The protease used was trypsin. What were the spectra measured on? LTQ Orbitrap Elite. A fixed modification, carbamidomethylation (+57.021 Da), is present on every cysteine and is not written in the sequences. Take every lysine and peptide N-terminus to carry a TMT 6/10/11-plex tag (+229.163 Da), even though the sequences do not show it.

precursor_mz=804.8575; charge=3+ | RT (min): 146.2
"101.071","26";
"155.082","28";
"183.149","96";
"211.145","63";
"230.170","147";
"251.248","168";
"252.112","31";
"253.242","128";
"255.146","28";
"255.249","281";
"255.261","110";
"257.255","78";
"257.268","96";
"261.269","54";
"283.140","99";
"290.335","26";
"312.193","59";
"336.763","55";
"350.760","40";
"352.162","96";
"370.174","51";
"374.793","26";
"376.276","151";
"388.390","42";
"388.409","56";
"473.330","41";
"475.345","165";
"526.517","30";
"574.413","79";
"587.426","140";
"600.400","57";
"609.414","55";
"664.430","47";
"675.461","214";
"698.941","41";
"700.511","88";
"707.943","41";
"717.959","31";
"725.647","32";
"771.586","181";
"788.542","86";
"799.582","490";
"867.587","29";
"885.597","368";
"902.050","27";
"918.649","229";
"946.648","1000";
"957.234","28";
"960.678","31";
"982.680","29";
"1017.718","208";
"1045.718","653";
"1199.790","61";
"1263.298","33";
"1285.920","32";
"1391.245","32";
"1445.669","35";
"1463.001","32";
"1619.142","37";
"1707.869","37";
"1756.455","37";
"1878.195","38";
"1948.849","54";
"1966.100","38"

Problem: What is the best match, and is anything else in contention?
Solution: {"KLVFVPGQSIPLTVVK": "high"}

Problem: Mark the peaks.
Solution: y1 (376.28) | y2 (475.35) | y3 (574.41) | y4 (675.46) | y5 (788.54) | y6 (885.60) | b1 (587.43) | b2 (700.51) | b2²⁺ (350.76) | b3 (799.58) | b4 (946.65) | b5 (1045.72) | b7 (1199.79) | b7²⁺ (600.40) | b8²⁺ (664.43) | b9²⁺ (707.94) | y6-H2O (867.59) | b9-H2O²⁺ (698.94) | a3 (771.59) | a4 (918.65) | a5 (1017.72) | int(PG) (155.08) | int(IP-CO) (183.15) | int(IP) (211.15) | int(PGQ) (283.14) | int(PLT) (312.19) | int(PGQS) (370.17) | imm(Q) (101.07) | whole tag (230.17)

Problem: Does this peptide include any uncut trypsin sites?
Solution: It contains 1, located after K1.

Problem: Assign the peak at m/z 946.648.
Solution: The signal at m/z 946.648 corresponds to b4, namely the first 4 residues (KLVF), charge 1+.

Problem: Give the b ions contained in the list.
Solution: b1, b2, b3, b4, b5, b7, b8 and b9.